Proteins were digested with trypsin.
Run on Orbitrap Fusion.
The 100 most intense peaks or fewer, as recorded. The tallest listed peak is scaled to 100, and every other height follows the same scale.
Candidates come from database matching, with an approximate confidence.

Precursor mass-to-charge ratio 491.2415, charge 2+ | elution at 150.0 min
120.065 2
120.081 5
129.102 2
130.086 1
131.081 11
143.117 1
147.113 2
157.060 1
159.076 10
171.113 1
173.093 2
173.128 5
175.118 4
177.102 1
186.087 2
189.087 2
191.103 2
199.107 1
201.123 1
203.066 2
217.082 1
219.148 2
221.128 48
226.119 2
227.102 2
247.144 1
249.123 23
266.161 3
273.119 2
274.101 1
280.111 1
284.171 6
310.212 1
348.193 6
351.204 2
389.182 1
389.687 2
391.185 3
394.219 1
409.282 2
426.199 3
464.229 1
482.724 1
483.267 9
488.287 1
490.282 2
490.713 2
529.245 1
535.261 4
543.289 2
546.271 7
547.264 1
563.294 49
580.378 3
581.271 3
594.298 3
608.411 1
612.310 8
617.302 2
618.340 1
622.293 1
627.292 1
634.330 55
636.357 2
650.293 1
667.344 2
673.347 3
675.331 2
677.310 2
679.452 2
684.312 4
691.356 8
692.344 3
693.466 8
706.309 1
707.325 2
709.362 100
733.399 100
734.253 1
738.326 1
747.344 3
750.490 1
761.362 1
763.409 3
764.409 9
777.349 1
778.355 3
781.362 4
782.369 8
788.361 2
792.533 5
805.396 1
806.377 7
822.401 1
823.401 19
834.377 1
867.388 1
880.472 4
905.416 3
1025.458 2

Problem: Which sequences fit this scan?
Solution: {"SANPEAQHK": 0.99}

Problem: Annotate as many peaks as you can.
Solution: 129.10 (y1-H2O); 130.09 (y1-NH3); 131.08 (a2); 147.11 (y1); 159.08 (b2); 266.16 (y2-H2O); 273.12 (b3); 284.17 (y2); 394.22 (y3-H2O); 426.20 (int PEAQ); 482.72 (prec-NH3^2+); 483.27 (y4); 594.30 (y5-H2O); 612.31 (y5); 691.36 (y6-H2O); 709.36 (y6); 805.40 (y7-H2O); 806.38 (y7-NH3); 823.40 (y7)